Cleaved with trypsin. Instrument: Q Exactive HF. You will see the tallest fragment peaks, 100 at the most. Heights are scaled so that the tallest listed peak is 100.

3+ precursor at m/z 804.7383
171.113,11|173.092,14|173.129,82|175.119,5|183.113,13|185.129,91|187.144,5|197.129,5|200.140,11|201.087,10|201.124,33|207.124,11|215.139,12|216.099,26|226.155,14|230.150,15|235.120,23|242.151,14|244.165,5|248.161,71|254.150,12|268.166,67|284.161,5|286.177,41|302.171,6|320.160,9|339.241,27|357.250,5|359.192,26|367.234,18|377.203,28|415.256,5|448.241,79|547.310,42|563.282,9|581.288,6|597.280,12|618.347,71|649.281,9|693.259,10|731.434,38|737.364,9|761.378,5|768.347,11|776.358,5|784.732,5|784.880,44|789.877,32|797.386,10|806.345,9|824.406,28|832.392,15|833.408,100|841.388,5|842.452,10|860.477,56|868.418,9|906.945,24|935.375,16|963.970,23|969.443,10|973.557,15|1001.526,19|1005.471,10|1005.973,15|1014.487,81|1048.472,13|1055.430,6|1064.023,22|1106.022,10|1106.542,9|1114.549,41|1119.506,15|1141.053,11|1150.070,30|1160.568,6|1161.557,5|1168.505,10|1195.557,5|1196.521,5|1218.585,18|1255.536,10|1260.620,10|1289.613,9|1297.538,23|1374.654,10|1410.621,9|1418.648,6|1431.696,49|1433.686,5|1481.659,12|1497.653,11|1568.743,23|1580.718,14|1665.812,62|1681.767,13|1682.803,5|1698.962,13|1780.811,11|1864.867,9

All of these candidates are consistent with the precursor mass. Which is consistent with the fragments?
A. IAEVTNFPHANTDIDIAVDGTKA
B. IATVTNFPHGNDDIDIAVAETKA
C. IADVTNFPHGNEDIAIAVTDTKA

Option B: IATVTNFPHGNDDIDIAVAETKA. The b and y ion matches total 3 for A, 15 for B and 5 for C.

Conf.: 0.95
Assignments: 448.241 -> y4; 618.347 -> y6 +VA; 1431.696 -> y14; 1568.743 -> y15 +H; 784.880 -> y15^2; 1665.812 -> y16 +P; 833.408 -> y16^2; 906.945 -> y17^2 +F; 963.970 -> y18^2 +N; 1014.487 -> y19^2 +T; 1064.023 -> y20^2 +V; 1114.549 -> y21^2 +T; 1150.070 -> y22^2 +A; 185.129 -> b2 +IA; 286.177 -> b3 +T; 200.140 -> y2-H2O; 201.124 -> y2-NH3; 302.171 -> y3-NH3; 824.406 -> y16-H2O^2; 1005.973 -> y19-NH3^2; 1106.022 -> y21-NH3^2; 1141.053 -> y22-H2O^2; 268.166 -> b3-H2O; 367.234 -> b4-H2O; 171.113 -> internal AV; 173.092 -> internal AT; 201.087 -> internal AE; 207.124 -> internal PH-CO; 216.099 -> internal TN; 230.150 -> internal TK; 235.120 -> internal PH; 242.151 -> internal AVA; 359.192 -> internal ETK